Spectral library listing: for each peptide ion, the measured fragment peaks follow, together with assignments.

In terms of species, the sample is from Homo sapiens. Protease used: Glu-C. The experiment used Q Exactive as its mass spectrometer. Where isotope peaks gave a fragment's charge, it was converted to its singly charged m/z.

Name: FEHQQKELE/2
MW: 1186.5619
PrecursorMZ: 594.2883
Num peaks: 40
84.045 142 immonium E-H2O
84.081 402 immonium K-NH3
86.097 409 immonium L/I
91.058 465
101.071 80 immonium Q
102.055 147 immonium E
107.967 268
110.072 410 immonium H
120.081 318 immonium F
129.102 568
130.050 76 y1-H2O
148.060 303 y1
167.055 129
239.095 274
249.123 189 a2
261.144 211 y2
266.125 96
285.008 570
299.060 452
303.018 246
355.070 675
356.069 999
373.080 120
374.079 178
414.177 164 b3
419.994 94
542.236 81 b4
633.310 147
651.322 114
670.292 75 b5
736.410 77
764.404 139
815.459 233
909.419 181 b7-H2O
911.459 377 y7
927.431 211 b7
1022.492 75
1040.512 115 b8
1105.642 239
1188.681 285
Estimated probability: 99%